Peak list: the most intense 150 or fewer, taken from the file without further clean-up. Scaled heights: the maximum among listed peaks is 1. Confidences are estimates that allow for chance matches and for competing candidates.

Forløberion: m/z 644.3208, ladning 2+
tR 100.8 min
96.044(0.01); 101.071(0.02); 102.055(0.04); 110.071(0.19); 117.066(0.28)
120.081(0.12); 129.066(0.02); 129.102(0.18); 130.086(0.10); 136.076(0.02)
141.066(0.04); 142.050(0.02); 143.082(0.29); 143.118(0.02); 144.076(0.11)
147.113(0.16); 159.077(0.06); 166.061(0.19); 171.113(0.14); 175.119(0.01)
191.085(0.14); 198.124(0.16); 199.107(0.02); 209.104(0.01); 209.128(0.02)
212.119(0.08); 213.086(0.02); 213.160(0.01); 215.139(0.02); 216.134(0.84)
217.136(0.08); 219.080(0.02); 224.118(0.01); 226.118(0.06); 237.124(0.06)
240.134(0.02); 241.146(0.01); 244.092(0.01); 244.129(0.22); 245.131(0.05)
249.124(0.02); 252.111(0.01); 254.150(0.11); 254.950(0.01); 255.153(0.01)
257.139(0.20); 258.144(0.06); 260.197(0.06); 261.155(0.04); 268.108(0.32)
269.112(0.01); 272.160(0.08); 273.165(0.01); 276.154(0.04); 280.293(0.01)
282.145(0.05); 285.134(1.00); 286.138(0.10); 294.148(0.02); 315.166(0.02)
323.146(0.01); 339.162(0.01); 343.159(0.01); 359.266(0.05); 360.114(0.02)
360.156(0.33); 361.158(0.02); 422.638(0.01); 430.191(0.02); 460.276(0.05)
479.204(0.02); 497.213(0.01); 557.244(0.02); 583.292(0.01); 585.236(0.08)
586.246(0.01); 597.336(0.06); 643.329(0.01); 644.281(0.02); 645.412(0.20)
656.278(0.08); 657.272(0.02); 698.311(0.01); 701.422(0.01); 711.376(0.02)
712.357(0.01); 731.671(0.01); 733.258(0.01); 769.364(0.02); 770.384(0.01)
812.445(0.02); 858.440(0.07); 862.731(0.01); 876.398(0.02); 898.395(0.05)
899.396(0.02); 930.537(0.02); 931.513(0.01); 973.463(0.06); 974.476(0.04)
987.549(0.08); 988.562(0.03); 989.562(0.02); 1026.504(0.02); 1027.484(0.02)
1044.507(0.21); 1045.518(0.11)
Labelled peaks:
ion	m/z
y1 +K	147.113
y2 +E	276.154
y4 +AL	460.276
y5 +H	597.336
y6 +N	711.376
y7 +F	858.440
y8 +D	973.463
y9 +A	1044.507
b2 +(cam)-SV	244.129
b3 +A	315.166
b4 +D	430.191
y1-H2O	129.102
y1-NH3	130.086
y2-H2O	258.144
y9-H2O	1026.504
y9-NH3	1027.484
b2-H2O	226.118
a1	117.066
a2	216.134
VAD internal	286.138
NHA internal	323.146
E immonium	102.055
H immonium	110.071
F immonium	120.081
a2 iso1	217.136
b2 iso1	245.131
y9 iso1	1045.518
Best match: (cam)-SVADFNHALEK (65%)

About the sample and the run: Experimental condition: organism: Helicobacter pylori. Enzyme: trypsin.